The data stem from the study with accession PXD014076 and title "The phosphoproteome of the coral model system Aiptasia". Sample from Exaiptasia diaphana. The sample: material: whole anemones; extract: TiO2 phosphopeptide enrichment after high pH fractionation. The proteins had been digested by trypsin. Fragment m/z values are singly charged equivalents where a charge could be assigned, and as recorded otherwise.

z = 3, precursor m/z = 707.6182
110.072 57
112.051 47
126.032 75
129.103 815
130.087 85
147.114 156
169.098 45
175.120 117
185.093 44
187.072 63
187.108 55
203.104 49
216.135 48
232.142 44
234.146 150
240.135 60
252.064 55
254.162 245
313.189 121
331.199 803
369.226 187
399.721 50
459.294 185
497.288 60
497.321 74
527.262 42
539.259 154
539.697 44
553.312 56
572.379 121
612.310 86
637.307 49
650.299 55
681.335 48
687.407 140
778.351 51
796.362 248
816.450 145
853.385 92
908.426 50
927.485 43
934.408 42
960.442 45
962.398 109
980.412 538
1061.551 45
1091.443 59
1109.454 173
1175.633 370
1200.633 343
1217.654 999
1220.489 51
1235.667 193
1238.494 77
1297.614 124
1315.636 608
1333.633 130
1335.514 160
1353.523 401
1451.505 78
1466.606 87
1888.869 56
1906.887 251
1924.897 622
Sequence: RPKDDS(+79.97)DS(+79.97)DEEDIKPSK - 99%
PTMs: phosphorylation on S6 and phosphorylation on S8; Monoisotopic mass: 2119.8348 Da; Error: -1.0 ppm; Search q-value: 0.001; Order taken from the database: R1-P2, K3-D4, S6-E10
What each peak is: 129.10 is y1-H2O, 130.09 is y1-NH3, 147.11 is y1, 216.14 is y2-H2O, 234.15 is y2, 254.16 is b2, 313.19 is y3-H2O, 331.20 is y3, 399.72 is y7-H2O²⁺, 459.29 is y4, 497.29 is b4, 539.70 is b9-H3PO4²⁺, 572.38 is y5, 612.31 is b5, 681.34 is b6-H3PO4, 687.41 is y6, 796.36 is b7-H3PO4, 816.45 is y7, 927.49 is y8-H2O, 1451.51 is b12-H3PO4